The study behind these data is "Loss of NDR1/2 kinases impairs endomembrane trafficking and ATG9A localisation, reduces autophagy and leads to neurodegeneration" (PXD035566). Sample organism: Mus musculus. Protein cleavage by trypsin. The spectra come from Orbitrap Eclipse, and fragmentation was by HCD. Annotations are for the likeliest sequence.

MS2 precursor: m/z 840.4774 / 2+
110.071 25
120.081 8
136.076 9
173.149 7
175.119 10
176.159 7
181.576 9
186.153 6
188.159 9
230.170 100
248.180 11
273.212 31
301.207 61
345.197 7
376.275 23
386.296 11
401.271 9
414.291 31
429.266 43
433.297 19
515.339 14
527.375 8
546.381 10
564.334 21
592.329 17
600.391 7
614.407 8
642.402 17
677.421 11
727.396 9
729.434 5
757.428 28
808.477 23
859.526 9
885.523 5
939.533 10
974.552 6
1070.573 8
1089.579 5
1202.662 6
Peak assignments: 376.275: y1 +K[TMT6plex], 433.297: y2 +G, 546.381: y3 +L, 677.421: y4 +M, 301.207: b1 +[TMT6plex]-A, 414.291: b2 +I, 527.375: b3 +L, 642.402: b4 +D, 757.428: b5 +D, 859.526: y6-CH4SO, 974.552: y7-CH4SO, 1089.579: y8-CH4SO, 1202.662: y9-CH4SO, 939.533: b7-CH4SO, 1070.573: b8-CH4SO, 273.212: a1, 386.296: a2, 614.407: a4, 729.434: a5, 808.477: prec-CH4SO++, 230.170: tag ion
Best candidate: [TMT6plex]-AILDDM[Oxidation]VMLGK[TMT6plex] [98%]
Mods: a TMT 6/10/11-plex tag on the N-terminus, oxidation on M6 and a TMT 6/10/11-plex tag on K11
Calculated mass: 1678.9403 Da
Bonds covered: 9 of 10
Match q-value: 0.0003
Source protein: Long-chain-fatty-acid--CoA ligase 6 (Acsl6, Q91WC3)
Protein's organism: Mus musculus
Precursor neutral mass: 1678.940 Da
Stretches of unproven order: M6-V7